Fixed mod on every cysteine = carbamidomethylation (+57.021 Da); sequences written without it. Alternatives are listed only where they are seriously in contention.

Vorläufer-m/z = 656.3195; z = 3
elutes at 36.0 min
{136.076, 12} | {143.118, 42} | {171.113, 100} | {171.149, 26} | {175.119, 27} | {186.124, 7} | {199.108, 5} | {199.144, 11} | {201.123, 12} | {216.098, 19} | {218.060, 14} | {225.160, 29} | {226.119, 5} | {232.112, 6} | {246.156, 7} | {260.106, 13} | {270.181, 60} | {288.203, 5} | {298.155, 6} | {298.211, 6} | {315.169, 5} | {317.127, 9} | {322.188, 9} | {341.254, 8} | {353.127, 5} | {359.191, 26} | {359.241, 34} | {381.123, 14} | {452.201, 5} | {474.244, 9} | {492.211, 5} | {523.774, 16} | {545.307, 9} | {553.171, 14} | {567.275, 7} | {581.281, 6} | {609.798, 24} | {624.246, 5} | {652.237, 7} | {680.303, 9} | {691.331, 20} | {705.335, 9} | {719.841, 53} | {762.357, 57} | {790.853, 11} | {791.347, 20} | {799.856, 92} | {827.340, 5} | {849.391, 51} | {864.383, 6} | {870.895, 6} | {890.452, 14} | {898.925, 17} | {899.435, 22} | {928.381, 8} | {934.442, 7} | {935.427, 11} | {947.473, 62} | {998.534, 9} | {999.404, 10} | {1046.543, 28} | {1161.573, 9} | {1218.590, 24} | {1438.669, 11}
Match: VAVVCGYGDVGKGCADALR
Confidence in the match: confident
Calculated mass: 1965.9401 Da
Precursor error: -1.7 ppm
Cleavages seen: 17 of 18
Protein: Adenosylhomocysteinase (ahcY, Q0RAY6)
Residues: 249-267
Organism: Frankia alni
Measured neutral mass: 1965.937 Da
Ion assignments:
{136.076, 12} imm(Y) | {143.118, 42} a2 | {171.113, 100} b2 | {171.149, 26} internal-VV-28 | {175.119, 27} y1 | {186.124, 7} internal-GK | {199.108, 5} n/a | {199.144, 11} internal-VV | {201.123, 12} n/a | {216.098, 19} n/a | {218.060, 14} internal-CG | {225.160, 29} n/a | {226.119, 5} n/a | {232.112, 6} internal-VC-28 | {246.156, 7} n/a | {260.106, 13} internal-VC | {270.181, 60} b3 | {288.203, 5} y2 | {298.155, 6} n/a | {298.211, 6} n/a | {315.169, 5} n/a | {317.127, 9} internal-VCG | {322.188, 9} n/a | {341.254, 8} n/a | {353.127, 5} n/a | {359.191, 26} n/a | {359.241, 34} y3 | {381.123, 14} internal-CGY | {452.201, 5} n/a | {474.244, 9} y9(2+) | {492.211, 5} n/a | {523.774, 16} y10(2+) | {545.307, 9} y5 | {553.171, 14} n/a | {567.275, 7} n/a | {581.281, 6} n/a | {609.798, 24} y12(2+) | {624.246, 5} n/a | {652.237, 7} n/a | {680.303, 9} n/a | {691.331, 20} y13(2+) | {705.335, 9} y6 | {719.841, 53} y14(2+) | {762.357, 57} y7 | {790.853, 11} y15-18(2+) | {791.347, 20} y15-17(2+) | {799.856, 92} y15(2+) | {827.340, 5} n/a | {849.391, 51} y16(2+) | {864.383, 6} n/a | {870.895, 6} n/a | {890.452, 14} y8 | {898.925, 17} y17(2+) | {899.435, 22} n/a | {928.381, 8} n/a | {934.442, 7} y18(2+) | {935.427, 11} n/a | {947.473, 62} y9 | {998.534, 9} n/a | {999.404, 10} n/a | {1046.543, 28} y10 | {1161.573, 9} y11 | {1218.590, 24} y12 | {1438.669, 11} y14

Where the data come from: This one is from Frankia alni ACN14a. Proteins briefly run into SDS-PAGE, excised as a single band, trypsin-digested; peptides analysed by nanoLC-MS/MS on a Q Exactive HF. Sample conditions: strain: ACN14a. The enzyme used for digestion was trypsin.